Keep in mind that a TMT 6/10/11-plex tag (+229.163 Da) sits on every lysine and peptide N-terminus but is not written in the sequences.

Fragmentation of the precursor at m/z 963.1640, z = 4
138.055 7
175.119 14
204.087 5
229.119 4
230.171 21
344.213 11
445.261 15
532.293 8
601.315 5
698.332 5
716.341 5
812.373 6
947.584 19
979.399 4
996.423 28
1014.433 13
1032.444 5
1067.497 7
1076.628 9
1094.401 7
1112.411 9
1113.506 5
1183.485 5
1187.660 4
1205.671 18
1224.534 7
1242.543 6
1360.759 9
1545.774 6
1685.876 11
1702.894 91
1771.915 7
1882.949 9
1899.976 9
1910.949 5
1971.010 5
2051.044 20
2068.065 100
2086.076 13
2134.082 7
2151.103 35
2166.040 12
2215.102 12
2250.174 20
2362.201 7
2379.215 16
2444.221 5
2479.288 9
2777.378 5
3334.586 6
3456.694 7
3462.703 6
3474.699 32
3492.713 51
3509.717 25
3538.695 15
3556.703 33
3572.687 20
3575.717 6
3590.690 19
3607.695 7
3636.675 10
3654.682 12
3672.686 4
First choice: NTSS[Phospho]DNS[Phospho]DVEVM[Oxidation]PAQS[Phospho]PREDEESSIQKR [fairly high]
Molecular formula: C140[13C]8H246N41[15N]2O68P3S
Cleavages seen: 9 of 27
Protein: Chromodomain-helicase-DNA-binding protein 8 (CHD8, Q9HCK8)
Observed mass: 3848.627 Da
Order taken from the database: S4-M12, P13-S16, P17-D20, S23-K27
Labelled peaks: {"y1": 175.12, "intact tag": 230.17, "b1": 344.21, "b2": 445.26, "b3": 532.29, "b4-H3PO4": 601.32, "b5-H3PO4": 716.34, "y6": 947.58, "y7": 1076.63, "b8-H3PO4": 1112.41, "y8-H2O": 1187.66, "y8": 1205.67, "y12-NH3": 1685.88, "y12": 1702.89, "y13-H3PO4": 1771.92, "y14-H3PO4": 1899.98, "y15-H3PO4": 1971.01, "y16-H3PO4": 2068.07, "y16": 2166.04, "y17-H3PO4": 2215.10}

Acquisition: Organism: Homo sapiens. Experimental condition: strain: SPC2 induced pluripotent stem cell line; material: iPSC-derived alveolar epithelial type 2 cells; time: day 113 of differentiation; medium: CK+DCI medium, 3D Matrigel alveolospheres. Proteins were proteolysed with trypsin. Acquisition instrument: Q Exactive HF-X. The peak lists were processed by MaxQuant, which moves fragments of known charge to their 1+ m/z.